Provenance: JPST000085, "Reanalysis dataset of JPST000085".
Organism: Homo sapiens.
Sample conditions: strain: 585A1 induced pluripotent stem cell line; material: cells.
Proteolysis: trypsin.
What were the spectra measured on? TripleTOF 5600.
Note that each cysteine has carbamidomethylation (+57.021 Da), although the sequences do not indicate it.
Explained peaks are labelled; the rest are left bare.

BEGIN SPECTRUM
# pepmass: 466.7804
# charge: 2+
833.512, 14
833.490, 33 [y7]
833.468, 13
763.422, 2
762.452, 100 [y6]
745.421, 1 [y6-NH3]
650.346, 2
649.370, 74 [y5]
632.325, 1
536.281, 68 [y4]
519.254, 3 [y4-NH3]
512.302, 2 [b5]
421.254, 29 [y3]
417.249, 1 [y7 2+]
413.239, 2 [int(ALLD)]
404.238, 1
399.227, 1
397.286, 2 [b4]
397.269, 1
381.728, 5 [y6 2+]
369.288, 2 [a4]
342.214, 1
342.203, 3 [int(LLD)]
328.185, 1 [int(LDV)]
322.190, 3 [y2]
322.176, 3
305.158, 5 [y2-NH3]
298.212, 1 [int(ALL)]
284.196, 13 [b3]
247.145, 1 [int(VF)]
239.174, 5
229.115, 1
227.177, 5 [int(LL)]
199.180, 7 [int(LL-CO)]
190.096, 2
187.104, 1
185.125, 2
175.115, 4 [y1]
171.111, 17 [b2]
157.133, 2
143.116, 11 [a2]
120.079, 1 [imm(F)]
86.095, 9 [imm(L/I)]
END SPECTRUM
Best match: VALLDVFR
Posterior probability: 99%
Mods: none | Monoisotopic mass: 931.5491 Da | Mass error: -3.1 ppm | Matched intensity: 89% | Bond coverage: 7 of 7 | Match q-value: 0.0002 | From protein: DNA replication licensing factor MCM3 (MCM3, P25205) | Species: Homo sapiens | Order not shown by the fragments: none